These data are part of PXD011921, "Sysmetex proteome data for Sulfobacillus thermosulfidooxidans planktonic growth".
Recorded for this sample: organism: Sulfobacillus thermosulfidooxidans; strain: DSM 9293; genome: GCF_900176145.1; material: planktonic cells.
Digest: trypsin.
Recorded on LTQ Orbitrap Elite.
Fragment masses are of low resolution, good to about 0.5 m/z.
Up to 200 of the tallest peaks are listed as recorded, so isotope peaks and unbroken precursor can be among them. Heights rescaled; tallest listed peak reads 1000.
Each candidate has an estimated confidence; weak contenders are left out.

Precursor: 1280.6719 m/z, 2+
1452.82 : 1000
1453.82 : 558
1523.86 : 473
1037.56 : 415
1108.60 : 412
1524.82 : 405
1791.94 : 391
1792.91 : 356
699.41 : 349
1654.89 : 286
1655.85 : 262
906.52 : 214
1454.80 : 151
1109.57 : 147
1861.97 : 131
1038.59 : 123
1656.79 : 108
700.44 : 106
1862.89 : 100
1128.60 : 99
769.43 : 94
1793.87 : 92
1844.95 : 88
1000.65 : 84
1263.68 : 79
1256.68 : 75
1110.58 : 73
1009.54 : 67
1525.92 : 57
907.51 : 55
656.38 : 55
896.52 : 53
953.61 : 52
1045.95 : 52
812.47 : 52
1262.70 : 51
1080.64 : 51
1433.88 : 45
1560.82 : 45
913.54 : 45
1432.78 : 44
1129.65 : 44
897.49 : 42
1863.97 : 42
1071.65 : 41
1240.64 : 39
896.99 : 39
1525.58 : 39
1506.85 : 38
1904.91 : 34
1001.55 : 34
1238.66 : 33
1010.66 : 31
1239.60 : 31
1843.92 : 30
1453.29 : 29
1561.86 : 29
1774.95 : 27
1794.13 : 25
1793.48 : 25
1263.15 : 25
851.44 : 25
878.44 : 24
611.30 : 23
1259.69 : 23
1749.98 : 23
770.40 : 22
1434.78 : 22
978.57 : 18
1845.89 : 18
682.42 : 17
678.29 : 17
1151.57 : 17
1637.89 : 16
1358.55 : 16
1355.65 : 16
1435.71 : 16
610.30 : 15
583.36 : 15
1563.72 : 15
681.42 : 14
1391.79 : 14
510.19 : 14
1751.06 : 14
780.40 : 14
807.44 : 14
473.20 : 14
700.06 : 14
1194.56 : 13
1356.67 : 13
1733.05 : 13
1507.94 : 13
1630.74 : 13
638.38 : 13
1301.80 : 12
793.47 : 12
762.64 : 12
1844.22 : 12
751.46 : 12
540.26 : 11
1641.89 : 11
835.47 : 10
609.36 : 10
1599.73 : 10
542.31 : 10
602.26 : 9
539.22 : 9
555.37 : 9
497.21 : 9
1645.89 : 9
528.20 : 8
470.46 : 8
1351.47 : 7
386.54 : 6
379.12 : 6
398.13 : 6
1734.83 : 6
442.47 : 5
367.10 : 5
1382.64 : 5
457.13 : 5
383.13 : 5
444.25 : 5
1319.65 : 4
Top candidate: AAWVDLIHMAPVQGASTIPEQVAR, probability 99%
PTMs: none
Chemical formula: C114H182N32O33S
Monoisotopic mass: 2559.3268 Da
Precursor error: +1.0 ppm
Explained intensity: 71%
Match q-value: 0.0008
Neutral mass: 2559.329 Da
Order not shown by the fragments: A1-L6, P11-V12, P19-R24
Interpreted peaks:
1452.82,y14+
1523.86,y15+
1037.56,b9+
1108.60,b10+
1524.82,y15+ isotope
1791.94,y17+
1792.91,y17+ isotope
699.41,y6+
1654.89,y16+
1655.85,y16+ isotope
906.52,b8+
1109.57,b10+ isotope
1861.97,b18+
1038.59,b9+ isotope
1862.89,b18+ isotope
1128.60,y11+
769.43,b7+
1844.95,b18-NH3+
1000.65,y9+
1256.68,y12+
907.51,b8+ isotope
656.38,b6+
812.47,y7+
1080.64,a10+
1433.88,b13+ isotope
1560.82,b15+
913.54,y8+
1432.78,b13+
1129.65,y11+ isotope
1071.65,y10+
1506.85,y15-NH3+
1904.91,y18+
1001.55,y9+ isotope
1238.66,y12-H2O+
1843.92,b18-H2O+
1561.86,b15+ isotope
1774.95,y17-NH3+
878.44,a8+
770.40,b7+ isotope
1845.89,b18-NH3+ isotope
1507.94,y15-NH3+ isotope